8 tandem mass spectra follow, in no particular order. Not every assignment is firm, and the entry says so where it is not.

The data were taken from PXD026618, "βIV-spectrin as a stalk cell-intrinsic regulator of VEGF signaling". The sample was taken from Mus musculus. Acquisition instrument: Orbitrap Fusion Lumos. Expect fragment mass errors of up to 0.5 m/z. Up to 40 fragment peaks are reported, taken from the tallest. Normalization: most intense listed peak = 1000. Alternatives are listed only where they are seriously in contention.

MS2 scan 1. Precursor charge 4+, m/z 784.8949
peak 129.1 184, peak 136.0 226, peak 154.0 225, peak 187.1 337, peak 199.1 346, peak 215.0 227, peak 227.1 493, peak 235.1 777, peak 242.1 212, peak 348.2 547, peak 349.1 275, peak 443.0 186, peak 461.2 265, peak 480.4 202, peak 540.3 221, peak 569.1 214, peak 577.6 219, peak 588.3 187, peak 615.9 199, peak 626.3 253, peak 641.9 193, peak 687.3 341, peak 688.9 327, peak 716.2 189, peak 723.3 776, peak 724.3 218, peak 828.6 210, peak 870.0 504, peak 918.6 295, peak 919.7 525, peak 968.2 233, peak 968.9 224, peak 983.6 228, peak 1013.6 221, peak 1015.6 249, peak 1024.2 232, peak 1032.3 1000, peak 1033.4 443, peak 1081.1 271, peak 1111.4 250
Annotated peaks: no ion series assigned
Top candidate: no peptide assigned

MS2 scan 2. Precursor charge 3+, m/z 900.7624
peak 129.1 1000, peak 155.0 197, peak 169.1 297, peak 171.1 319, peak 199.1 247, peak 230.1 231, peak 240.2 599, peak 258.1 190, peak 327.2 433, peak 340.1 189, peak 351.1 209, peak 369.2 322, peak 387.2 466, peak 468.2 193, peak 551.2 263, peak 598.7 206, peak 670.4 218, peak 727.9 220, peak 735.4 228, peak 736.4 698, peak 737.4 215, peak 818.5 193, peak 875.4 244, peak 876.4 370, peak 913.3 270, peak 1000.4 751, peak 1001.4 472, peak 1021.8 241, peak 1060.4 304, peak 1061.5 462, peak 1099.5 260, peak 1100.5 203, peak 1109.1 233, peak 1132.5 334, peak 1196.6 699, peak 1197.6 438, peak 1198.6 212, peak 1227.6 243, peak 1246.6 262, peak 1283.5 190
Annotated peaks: no ion series assigned
Top candidate: not identified

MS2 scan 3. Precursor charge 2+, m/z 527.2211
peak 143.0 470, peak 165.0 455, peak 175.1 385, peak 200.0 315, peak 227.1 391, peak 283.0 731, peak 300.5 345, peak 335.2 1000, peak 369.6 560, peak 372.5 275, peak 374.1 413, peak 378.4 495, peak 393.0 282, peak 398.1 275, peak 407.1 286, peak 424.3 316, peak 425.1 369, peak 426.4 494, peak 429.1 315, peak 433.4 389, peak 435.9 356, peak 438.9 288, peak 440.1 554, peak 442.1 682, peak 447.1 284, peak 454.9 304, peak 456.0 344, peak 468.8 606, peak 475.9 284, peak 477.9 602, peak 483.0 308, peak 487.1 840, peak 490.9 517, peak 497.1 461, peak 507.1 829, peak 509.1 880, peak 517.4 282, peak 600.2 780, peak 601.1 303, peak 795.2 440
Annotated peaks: y1+ (175.1), y4+ (374.1), y6+ (600.2), b2+ (143.0), b3+ (200.0), y9-H3PO4++ (407.1), y9-H2O++ (447.1), p-H3PO4++ (477.9), y6+ M+1 (601.1)
Top candidate: AAGSS[+79.9663]PEAGAR
ID confidence: 0.85
Runners-up: AAGS[+79.9663]SPEAGAR (confidence 0.15)
Chemical formula: C38H65N14O19P
Precursor mass error: -1.1 ppm
Intensity explained: 21%
Organism: Mus musculus

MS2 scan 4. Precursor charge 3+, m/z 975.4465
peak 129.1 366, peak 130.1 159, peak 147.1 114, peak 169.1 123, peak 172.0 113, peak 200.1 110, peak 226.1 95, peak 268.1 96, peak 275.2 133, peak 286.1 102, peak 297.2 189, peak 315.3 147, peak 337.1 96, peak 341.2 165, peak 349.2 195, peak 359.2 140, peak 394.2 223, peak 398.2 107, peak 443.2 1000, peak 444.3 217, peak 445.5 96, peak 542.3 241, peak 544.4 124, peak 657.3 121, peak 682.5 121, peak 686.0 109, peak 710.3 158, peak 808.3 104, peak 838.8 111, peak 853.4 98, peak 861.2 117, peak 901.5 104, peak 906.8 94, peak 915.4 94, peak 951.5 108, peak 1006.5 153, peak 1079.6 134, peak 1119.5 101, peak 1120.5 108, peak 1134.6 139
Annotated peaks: no ion series assigned
Top candidate: none found

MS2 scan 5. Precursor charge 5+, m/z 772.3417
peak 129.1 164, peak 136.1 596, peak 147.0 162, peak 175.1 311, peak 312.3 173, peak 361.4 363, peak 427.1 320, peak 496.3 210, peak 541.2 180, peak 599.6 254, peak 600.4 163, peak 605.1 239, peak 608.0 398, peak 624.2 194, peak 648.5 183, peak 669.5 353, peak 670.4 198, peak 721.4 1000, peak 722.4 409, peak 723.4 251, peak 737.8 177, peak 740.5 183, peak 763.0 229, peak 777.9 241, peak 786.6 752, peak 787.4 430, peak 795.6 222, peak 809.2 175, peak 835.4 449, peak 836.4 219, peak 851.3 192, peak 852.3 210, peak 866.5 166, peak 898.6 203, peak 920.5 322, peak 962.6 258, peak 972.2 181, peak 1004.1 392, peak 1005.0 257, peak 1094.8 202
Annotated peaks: no ion series assigned
Top candidate: no reliable match

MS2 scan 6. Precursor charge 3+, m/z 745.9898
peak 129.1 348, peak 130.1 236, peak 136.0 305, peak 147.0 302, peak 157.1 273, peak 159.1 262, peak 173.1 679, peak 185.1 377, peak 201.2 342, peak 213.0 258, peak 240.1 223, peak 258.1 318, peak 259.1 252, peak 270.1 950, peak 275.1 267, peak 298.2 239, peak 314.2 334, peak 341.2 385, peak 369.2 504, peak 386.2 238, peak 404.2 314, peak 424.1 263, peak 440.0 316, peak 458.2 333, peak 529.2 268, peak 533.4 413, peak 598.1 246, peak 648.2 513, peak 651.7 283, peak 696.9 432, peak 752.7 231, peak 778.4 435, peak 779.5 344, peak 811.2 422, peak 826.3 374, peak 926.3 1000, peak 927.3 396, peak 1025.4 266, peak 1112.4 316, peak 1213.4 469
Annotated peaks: y1+ (147.0), y2+ (275.1), y3+ (404.2), y4+ (533.4), y5+ (648.2), y6+ (811.2), y7+ (926.3), y8+ (1025.4), y9+ (1112.4), y10+ (1213.4), y1-H2O+ (129.1), y2-NH3+ (258.1), y3-H2O+ (386.2), b3-H3PO4+ (270.1), b4-H3PO4+ (369.2), b9-H3PO4+ (826.3), a2+ (173.1), immonium Y (136.0), y7+ M+1 (927.3)
Top candidate: SLS[+79.9663]VPTDSGVTSVDYDEEQK
ID confidence: 0.80
Runners-up: S[+79.9663]LSVPTDSGVTSVDYDEEQK (confidence 0.05)
Organism: Mus musculus

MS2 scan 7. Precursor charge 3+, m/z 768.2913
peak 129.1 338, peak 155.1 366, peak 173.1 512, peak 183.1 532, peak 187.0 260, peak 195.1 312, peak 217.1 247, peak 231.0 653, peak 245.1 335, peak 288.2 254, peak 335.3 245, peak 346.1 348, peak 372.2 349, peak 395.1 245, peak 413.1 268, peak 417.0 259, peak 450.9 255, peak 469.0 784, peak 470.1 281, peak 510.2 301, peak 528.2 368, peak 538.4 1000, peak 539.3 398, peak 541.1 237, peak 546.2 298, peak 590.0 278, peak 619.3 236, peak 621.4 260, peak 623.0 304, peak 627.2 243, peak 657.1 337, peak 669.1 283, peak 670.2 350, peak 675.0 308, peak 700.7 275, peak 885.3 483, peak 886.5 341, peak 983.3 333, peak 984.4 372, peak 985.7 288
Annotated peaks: no ion series assigned
Top candidate: unknown

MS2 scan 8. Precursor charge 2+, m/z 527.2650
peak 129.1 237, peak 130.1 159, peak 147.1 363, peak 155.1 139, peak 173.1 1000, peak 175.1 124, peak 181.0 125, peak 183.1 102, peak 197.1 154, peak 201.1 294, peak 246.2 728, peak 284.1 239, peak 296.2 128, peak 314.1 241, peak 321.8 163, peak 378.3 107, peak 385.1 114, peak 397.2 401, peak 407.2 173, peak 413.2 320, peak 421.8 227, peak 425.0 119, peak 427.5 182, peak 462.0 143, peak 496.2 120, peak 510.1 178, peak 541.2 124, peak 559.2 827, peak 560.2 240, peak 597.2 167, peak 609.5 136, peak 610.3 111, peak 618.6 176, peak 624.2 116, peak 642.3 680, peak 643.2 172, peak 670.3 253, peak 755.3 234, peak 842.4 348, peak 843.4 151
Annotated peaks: y1+ (147.1), y2+ (246.2), y5+ (559.2), b2+ (201.1), b3+ (314.1), y1-H2O+ (129.1), y6-H3PO4+ (642.3), y6-H3PO4++ (321.8), y7-H3PO4+ (755.3), y7-H3PO4++ (378.3), y8-H3PO4+ (842.4), y8-H3PO4++ (421.8), b2-H2O+ (183.1), b3-H2O+ (296.2), b4-H3PO4+ (397.2), a2+ (173.1), y5+ M+1 (560.2), y6-H3PO4+ M+1 (643.2), y8-H3PO4+ M+1 (843.4)
Top candidate: LSLT[+79.9663]PTDVK
ID confidence: 0.99
Chemical formula: C43H77N10O18P
Precursor mass error: -0.0 ppm
Intensity explained: 66%
Organism: Mus musculus